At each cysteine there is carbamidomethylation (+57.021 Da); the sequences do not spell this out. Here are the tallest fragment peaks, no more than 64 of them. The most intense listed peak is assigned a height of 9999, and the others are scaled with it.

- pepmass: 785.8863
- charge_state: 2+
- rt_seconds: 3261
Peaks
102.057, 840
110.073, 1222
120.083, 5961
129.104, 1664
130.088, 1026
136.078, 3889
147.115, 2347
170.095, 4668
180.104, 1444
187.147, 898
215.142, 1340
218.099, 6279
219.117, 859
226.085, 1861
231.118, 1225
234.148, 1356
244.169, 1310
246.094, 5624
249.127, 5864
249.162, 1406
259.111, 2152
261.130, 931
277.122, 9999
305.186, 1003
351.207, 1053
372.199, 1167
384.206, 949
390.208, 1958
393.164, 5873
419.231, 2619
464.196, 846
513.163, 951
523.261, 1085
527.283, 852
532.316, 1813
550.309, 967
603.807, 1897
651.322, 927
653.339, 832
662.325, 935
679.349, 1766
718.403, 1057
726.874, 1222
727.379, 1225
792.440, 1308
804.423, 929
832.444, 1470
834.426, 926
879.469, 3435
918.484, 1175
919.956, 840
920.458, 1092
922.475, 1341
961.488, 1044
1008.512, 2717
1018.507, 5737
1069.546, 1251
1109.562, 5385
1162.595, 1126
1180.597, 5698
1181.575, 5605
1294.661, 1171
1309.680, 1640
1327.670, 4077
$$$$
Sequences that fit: {"EFIYGENWLNASK": "90%"}
Modifications: none | Molecular formula: C73H103N17O22 | Explained intensity: 42% | Bonds covered: 11 of 12 | Protein: Type III restriction-modification system DNA endonuclease res (hsdR, A0A1Z5AXF8) | Residues: 520-532 | Taxon: Carnobacterium maltaromaticum | Neutral mass: 1569.758 Da | Stretches of unproven order: E1-F2
Assigned peaks: 277.12 b(2) | 120.08 immonium F | 249.13 a(2) | 1018.51 y(9) | 1181.58 y(10) | 136.08 immonium Y | 419.23 y(4) | 147.12 y(1) | 259.11 b(2)-H2O | 390.21 b(3) | 532.32 y(5) | 129.10 y(1)-H2O | 832.44 y(7) | 234.15 y(2) | 1294.66 y(11) | 372.20 b(3)-H2O | 718.40 y(6) | 961.49 y(8) | 130.09 y(1)-NH3 | 305.19 y(3) | 102.06 a(1)

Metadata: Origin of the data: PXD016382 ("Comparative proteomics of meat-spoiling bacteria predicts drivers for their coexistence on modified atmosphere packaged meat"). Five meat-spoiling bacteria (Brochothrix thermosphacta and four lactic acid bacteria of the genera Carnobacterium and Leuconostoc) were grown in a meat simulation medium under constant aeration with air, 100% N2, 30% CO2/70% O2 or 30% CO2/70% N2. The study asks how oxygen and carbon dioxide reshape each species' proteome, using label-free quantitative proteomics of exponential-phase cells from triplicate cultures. Conditions of this sample: material: bacterial cells; medium: meat simulation medium; time: exponential growth phase. Proteins were digested with trypsin. Instrument and fragmentation method: Q Exactive HF-X, HCD.